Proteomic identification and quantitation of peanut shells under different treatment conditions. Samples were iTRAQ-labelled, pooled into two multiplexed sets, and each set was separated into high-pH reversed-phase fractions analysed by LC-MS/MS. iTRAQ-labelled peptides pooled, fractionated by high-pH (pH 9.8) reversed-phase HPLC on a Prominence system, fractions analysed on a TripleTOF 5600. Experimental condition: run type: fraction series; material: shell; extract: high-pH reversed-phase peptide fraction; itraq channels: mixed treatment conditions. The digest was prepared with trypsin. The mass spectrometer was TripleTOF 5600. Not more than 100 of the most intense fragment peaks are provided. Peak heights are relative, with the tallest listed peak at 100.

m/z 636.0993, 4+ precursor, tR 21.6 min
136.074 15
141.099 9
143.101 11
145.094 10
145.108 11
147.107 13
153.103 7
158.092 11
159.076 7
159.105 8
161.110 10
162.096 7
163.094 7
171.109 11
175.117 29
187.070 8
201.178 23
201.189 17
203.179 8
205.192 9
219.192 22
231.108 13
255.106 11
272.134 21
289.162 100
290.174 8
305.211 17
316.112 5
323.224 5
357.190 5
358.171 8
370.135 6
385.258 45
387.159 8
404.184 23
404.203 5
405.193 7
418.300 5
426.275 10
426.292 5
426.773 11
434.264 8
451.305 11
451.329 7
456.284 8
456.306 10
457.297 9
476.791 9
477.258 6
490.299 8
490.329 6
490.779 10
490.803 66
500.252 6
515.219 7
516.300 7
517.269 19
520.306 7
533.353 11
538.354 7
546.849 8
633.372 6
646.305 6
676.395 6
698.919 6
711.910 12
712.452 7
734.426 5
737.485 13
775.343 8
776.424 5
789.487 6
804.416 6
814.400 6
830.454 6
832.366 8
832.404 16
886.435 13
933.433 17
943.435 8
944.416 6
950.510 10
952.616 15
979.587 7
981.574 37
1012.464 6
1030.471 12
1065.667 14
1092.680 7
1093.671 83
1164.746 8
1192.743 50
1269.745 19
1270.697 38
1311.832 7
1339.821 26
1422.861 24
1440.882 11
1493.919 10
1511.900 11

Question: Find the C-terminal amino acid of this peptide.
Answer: Arginine [R].

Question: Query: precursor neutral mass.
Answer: 2540.368 Da [(m/z − 1.00728) × 4].

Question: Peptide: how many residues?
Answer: The peptide has 17 residues.

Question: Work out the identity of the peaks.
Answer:
175.117,y1 +R
289.162,y2 +N
404.184,y3 +N[Deamidated]
517.269,y4 +I
646.305,y5 +E
775.343,y6 +E
832.366,y7 +G
933.433,y8 +T
1030.471,y9 +P
426.275,b2(2+) +[iTRAQ8plex]-K[iTRAQ8plex]N
490.803,b3(2+) +E
1093.671,b4 +I
1192.743,b5 +V
1339.821,b6 +F
1440.882,b7 +T
1511.900,b8 +A
158.092,y1-NH3
272.134,y2-NH3
387.159,y3-NH3
500.252,y4-NH3
1012.464,y9-H2O
1422.861,b7-H2O
1493.919,b8-H2O
952.616,a3
1164.746,a5
159.076,int TG
187.070,int GE
316.112,int GEE
305.211,intact tag

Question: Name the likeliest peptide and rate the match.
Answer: [iTRAQ8plex]-K[iTRAQ8plex]NEIVFTAPTGEEIN[Deamidated]NR
Confidence: 98%
Alternative assignments: n/a

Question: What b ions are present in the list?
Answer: b2, b3, b4, b5, b6, b7 and b8.

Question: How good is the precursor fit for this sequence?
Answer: By calculation the m/z is 636.0997, which means an error of -0.6 ppm.

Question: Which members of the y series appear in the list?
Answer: y1, y2, y3, y4, y5, y6, y7, y8 and y9.

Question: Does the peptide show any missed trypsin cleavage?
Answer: Uncut after K1; total 1.